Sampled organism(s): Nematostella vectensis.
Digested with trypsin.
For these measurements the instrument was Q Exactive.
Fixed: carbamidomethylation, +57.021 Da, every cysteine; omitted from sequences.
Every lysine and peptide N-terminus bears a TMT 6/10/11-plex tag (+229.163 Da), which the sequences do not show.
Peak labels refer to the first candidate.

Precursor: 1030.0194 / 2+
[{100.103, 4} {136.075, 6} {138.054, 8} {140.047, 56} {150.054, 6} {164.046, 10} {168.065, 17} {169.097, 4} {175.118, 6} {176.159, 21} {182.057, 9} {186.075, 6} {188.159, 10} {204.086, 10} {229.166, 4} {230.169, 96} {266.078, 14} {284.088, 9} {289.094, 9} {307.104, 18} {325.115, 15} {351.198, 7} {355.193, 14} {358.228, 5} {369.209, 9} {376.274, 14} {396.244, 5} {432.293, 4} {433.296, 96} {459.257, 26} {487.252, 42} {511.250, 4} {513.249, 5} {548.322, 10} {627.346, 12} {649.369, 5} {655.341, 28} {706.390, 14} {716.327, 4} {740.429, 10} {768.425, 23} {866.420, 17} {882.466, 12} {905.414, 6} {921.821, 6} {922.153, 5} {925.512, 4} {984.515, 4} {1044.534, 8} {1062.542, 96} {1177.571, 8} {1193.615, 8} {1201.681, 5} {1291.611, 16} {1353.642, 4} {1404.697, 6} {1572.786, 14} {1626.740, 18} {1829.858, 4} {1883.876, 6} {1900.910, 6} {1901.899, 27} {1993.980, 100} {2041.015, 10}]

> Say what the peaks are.
376.274 y1 | 433.296 y2 | 548.322 y3 | 649.369 y4 | 706.390 y5 | 866.420 y6 | 1062.542 y8 | 1177.571 y9 | 1291.611 y10 | 1404.697 y11 | 1572.786 y13 | 487.252 b2 | 655.341 b4 | 768.425 b5 | 882.466 b6 | 1193.615 b9 | 1353.642 b10 | 1626.740 b13 | 1044.534 y8-H2O | 459.257 a2 | 627.346 a4 | 740.429 a5 | 169.097 internal-PA | 511.250 internal-PAIND | 230.169 intact tag

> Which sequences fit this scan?
  PCPAINDPVCGTDGK (near certain, 99%)

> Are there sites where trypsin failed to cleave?
Missed sites: 0.

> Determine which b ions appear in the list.
b2, b4, b5, b6, b9, b10 and b13.

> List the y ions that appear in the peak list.
y1, y2, y3, y4, y5, y6, y8, y9, y10, y11 and y13.